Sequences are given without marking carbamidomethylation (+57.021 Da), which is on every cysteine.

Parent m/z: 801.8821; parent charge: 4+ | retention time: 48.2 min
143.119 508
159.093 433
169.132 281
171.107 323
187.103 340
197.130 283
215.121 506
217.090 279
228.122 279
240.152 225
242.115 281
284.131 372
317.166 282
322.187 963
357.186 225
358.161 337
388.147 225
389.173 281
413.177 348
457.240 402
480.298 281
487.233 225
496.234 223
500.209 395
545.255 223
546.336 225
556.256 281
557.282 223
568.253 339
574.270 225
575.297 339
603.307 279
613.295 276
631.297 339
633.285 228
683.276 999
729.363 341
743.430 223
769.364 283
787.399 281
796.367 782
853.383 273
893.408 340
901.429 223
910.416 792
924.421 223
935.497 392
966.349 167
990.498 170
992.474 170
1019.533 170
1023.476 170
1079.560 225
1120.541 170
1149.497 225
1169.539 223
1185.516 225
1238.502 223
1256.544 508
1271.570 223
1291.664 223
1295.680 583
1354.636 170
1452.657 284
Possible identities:
  SSVDELVGIDYSLMKDPVASTSNLDMDFR, 0.90
Modifications: none
Formula: C137H218N34O50S2
Theoretical neutral mass: 3203.5002 Da
Mass error: -0.3 ppm
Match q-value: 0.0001
From protein: Phospholipid transfer protein (PLTP, P55058)
Taxon: Homo sapiens
Residues whose order the peaks leave open: S1-D4, E5-L6, V7-D16, P17-V18, S20-S22, M26-D27, F28-R29
Ion assignments: 322.187 (y_2); 568.253 (y_4); 683.276 (y_5); 796.367 (y_6); 910.416 (y_7); 1185.516 (y_10); 1256.544 (y_11); 1452.657 (y_13); 389.173 (b_4); 631.297 (b_6); 613.295 (b_6-H2O); 769.364 (b_8-H2O); 358.161 (int(DEL))

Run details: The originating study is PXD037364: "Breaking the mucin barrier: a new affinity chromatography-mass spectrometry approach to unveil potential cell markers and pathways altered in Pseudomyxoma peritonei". Species in the dataset: Homo sapiens and Trypanosoma cruzi cruzi. The proteins were cleaved with trypsin. Source instrument: TripleTOF 6600.